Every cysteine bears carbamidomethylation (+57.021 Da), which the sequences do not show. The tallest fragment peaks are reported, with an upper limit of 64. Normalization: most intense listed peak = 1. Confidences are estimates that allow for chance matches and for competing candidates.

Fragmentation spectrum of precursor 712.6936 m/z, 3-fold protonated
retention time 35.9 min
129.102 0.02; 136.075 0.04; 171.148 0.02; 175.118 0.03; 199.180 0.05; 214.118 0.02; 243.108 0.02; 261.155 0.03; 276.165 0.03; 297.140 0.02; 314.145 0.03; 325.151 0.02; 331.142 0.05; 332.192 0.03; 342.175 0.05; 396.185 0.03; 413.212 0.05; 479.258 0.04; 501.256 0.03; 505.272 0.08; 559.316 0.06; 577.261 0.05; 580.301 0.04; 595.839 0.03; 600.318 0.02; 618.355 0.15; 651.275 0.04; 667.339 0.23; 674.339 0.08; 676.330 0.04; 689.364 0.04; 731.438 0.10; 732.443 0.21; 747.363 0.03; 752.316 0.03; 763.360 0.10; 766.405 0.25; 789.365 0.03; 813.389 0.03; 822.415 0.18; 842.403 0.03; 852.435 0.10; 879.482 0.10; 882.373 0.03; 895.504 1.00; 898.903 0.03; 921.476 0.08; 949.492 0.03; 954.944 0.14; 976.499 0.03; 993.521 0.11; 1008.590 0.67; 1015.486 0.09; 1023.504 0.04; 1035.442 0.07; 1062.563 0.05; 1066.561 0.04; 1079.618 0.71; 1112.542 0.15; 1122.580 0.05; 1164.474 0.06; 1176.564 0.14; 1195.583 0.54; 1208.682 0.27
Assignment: VVCGLASSGPSQNLVSTFANK
How sure: 0.99
Formula: C91H150N26O31S; Theoretical neutral mass: 2135.0681 Da; Share of listed intensity explained: 16%; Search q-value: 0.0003; Source protein: Uncharacterized protein (PPAR00522_LOCUS3193, A0A7S0UQX3); Residues: 68-88; Measured neutral mass: 2135.059 Da; Order taken from the database: V1-A6, S7-S11, N20-K21
Marked peaks: 129.102 y(1)-H2O | 171.148 a(2) | 261.155 y(2) | 332.192 y(3) | 479.258 y(4) | 580.301 y(5) | 600.318 b(6) | 667.339 y(6) | 766.405 y(7) | 813.389 b(9)-H2O | 852.435 y(17)-NH3^2 | 879.482 y(8) | 976.499 y(9)-NH3 | 993.521 y(9) | 1015.486 b(11)
Likely interfering peptide: ELEFLTTHEMDDEIEQR/3 at m/z 712.32, with 175.118 y(1) | 674.339 y(5) | 789.365 y(6) | 1035.442 y(8) | 1164.474 y(9)

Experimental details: Biological source: Polytomella sp. SAG 198.80. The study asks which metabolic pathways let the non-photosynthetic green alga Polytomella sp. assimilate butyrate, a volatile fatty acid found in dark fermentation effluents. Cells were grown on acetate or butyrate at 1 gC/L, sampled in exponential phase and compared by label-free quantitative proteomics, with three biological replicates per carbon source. Experimental condition: strain: SAG 198.80; material: cells; medium: HBP medium with butyrate (1 gC/L); time: exponential growth phase. Proteolysis: trypsin. Recorded on Q Exactive HF.